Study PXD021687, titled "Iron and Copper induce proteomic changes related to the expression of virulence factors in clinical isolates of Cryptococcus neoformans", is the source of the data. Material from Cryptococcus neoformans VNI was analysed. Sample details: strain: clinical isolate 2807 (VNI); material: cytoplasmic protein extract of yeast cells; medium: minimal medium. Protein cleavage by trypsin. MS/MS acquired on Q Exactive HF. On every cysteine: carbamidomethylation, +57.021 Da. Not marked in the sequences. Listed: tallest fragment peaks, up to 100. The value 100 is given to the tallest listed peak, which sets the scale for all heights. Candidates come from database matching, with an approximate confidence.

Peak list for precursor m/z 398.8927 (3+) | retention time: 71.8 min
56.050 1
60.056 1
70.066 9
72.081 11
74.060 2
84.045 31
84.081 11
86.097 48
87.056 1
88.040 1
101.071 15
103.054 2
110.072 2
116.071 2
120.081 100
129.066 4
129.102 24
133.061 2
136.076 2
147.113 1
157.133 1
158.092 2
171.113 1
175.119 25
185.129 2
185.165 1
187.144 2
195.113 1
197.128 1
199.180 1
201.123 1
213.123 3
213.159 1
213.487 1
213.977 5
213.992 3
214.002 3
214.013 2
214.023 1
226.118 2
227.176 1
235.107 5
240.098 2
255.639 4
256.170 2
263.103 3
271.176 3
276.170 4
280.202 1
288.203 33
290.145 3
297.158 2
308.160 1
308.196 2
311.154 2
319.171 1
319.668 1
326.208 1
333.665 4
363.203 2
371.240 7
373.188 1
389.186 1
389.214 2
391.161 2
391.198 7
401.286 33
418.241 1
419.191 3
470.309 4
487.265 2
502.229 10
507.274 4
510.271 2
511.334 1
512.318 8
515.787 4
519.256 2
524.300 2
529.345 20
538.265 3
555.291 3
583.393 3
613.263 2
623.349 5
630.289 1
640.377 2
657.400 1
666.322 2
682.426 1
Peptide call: FKDFQQLLR [99%]
Calculated mass: 1193.6557 Da
Bonds covered: 8 of 8
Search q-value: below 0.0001
Organism: Cryptococcus neoformans
Measured neutral mass: 1193.656 Da
Assigned peaks:
immonium Q-NH3: 84.045
immonium K-NH3: 84.081
immonium L/I: 86.097
immonium D: 88.040
immonium Q: 101.071
immonium F: 120.081
y(1)-NH3: 158.092
y(1): 175.119
int LL-CO: 199.180
int LL: 227.176
int DF-CO: 235.107
int DF: 263.103
y(2)-NH3: 271.176
b(2): 276.170
y(2): 288.203
b(5)²⁺: 333.665
a(3): 363.203
b(3)-H2O: 373.188
b(6)-NH3²⁺: 389.186
int DFQ: 391.161
b(3): 391.198
y(3): 401.286
a(4): 510.271
y(4)-H2O: 511.334
y(4)-NH3: 512.318
y(8)-NH3²⁺: 515.787
int KDFQ: 519.256
y(8)²⁺: 524.300
y(4): 529.345
b(4): 538.265
y(5)-NH3: 640.377
y(5): 657.400
b(5): 666.322